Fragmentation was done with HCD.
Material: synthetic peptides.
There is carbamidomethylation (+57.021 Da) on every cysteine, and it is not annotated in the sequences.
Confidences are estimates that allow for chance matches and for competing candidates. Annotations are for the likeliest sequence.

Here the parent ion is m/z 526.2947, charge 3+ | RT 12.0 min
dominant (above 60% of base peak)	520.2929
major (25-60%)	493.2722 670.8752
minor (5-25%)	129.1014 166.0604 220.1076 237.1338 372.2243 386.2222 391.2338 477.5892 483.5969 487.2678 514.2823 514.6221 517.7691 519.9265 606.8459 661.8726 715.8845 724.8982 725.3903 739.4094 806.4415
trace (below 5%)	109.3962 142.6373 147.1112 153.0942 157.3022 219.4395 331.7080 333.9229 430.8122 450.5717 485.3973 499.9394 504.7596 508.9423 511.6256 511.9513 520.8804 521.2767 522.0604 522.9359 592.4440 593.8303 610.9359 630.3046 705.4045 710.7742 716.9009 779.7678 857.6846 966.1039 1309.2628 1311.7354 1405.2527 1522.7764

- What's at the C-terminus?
  K = lysine.

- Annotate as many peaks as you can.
  y1 +K = 147.1112, y3 +PF = 391.2338, y7 = 806.4415, y10^2 +RIH = 606.8459, y11^2 +Q = 670.8752, y12^2 +H = 739.4094, y12^3 = 493.2722, b2 +VH = 237.1338, b6^2 = 386.2222, b10^2 = 593.8303, b12^2 +PF = 715.8845, y1-H2O = 129.1014, y11-H2O^2 = 661.8726, p-H2O^3 = 520.2929

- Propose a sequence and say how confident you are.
  VHQRIHTGEKPFK (99%)